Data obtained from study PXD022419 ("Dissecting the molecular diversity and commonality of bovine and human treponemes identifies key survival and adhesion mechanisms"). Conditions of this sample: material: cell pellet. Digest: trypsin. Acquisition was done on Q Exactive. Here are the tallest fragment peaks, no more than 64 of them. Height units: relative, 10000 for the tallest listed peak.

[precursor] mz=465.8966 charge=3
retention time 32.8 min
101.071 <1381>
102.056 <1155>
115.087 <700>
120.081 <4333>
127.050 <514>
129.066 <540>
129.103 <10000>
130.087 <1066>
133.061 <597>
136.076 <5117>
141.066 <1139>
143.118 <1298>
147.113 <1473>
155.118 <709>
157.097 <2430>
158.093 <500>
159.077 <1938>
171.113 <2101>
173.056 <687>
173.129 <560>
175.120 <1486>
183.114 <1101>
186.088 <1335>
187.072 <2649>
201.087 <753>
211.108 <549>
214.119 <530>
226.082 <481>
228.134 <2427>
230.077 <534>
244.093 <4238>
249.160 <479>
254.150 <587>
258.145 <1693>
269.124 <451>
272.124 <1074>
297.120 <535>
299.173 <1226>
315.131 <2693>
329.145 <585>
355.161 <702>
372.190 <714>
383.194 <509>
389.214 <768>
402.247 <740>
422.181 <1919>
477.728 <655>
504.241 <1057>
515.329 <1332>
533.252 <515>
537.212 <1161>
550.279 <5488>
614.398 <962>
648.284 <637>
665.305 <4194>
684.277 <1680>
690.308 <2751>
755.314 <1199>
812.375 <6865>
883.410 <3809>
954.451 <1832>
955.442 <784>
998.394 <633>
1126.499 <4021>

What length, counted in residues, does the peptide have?
Its length is 13 residues.

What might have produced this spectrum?
  IGVGDAAFDSC(+57.02)RK (99%)

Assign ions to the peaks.
ion	m/z
y1	147.113
y4	550.279
y5	665.305
y6	812.375
y7	883.410
y8	954.451
y8 2+	477.728
y10	1126.499
b2	171.113
y1-H2O	129.103
y1-NH3	130.087
y4-NH3	533.252
y5-NH3	648.284
a2	143.118
internal GVG	214.119
internal GDA	244.093
internal VGD	272.124
internal GVGD	329.145
Imm-F	120.081
Apparently also in the isolation window: DAQVLINR/2 at m/z 464.77, with y1 175.120, b2 187.072, b3 315.131, y3 402.247, y4 515.329, y5 614.398